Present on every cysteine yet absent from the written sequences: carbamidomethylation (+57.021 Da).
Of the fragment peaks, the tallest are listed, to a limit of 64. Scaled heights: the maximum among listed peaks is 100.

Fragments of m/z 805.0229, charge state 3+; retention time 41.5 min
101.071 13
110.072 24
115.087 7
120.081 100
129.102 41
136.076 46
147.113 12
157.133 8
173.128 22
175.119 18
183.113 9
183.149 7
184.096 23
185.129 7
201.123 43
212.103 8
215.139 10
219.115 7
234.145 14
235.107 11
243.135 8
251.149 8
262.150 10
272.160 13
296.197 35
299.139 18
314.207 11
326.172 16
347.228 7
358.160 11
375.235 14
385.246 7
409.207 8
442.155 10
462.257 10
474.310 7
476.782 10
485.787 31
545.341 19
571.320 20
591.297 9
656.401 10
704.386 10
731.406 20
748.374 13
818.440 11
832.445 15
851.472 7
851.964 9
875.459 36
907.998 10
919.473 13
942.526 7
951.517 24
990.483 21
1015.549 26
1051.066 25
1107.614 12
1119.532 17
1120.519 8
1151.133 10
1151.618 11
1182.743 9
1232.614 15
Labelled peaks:
147.113: y1
234.145: y2
347.228: y3
462.257: y4
591.297: y5
704.386: y6
832.445: y8
919.473: y9
442.155: b3
129.102: y1-18
299.139: a2
358.160: internal LED
120.081: immonium F
136.076: immonium Y
Likeliest peptide: YYDPK(succ)TCGFDFSGALEDISK (confidence 0.90)
PTMs: succinylation on K5 | Bond coverage: 9 of 19 | Protein match: Aspartate aminotransferase, mitochondrial (Got2, P05202) | Protein positions: 181-200 | Species: Mus musculus | Measured neutral mass: 2412.047 Da | Order not shown by the fragments: Y1-D3, P4-F11, G13-A14

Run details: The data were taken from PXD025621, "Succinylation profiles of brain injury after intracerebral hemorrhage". Sample from Mus musculus. Brain tissue lysed in urea buffer with nicotinamide and trichostatin A, trypsin-digested, succinyllysine peptides enriched with antibody beads, C18 ZipTip desalting; EASY-nLC 1200 reverse-phase gradient, Q Exactive HF(-X) data-dependent HCD, label-free quantification. Experimental condition: strain: C57BL/6; material: brain tissue; treatment: sham (saline injection); time: 3 days after surgery; extract: succinyllysine-enriched peptides. enzyme=trypsin. Acquisition: HCD on Q Exactive HF.